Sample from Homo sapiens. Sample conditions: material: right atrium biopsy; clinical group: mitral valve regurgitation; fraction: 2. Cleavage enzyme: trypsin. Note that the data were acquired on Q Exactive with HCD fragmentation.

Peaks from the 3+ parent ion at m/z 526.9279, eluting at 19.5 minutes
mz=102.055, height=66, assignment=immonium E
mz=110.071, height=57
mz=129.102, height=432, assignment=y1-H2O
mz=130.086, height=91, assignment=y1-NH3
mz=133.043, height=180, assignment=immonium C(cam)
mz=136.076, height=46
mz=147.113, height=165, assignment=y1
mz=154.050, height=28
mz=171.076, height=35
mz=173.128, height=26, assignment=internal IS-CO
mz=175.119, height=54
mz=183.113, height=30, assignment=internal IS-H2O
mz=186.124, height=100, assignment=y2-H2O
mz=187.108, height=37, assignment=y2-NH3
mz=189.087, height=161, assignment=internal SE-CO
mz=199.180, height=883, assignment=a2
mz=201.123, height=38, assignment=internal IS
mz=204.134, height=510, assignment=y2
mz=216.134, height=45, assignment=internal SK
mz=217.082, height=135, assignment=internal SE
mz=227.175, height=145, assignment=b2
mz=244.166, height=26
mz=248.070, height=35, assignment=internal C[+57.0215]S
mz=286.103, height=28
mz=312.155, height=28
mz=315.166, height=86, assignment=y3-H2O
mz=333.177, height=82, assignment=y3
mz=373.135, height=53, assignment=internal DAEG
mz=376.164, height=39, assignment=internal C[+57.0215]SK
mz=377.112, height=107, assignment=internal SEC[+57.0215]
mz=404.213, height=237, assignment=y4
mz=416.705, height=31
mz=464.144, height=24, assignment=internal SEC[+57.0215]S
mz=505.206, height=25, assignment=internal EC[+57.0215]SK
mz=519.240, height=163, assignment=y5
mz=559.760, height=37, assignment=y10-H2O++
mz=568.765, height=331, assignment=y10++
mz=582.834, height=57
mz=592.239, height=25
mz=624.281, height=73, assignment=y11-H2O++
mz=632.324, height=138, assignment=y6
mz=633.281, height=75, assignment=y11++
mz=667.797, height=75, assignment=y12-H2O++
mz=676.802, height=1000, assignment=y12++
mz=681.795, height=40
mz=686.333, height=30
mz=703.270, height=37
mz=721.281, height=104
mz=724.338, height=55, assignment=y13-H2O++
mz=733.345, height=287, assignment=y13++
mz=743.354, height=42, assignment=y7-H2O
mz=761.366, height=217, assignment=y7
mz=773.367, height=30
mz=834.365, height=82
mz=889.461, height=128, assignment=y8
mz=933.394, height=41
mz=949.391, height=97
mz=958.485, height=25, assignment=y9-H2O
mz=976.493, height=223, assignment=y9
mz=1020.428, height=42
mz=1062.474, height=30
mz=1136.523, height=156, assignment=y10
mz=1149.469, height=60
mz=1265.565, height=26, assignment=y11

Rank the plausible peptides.
IISEC[+57.0215]SKEIDAEGK [99%]

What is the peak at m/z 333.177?
m/z 333.177: y3, the last 3 residues (EGK), charge 1+.

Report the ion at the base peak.
Ion: y12++. m/z: 676.802. Corresponds to the last 12 residues (SECSKEIDAEGK), charge 2+.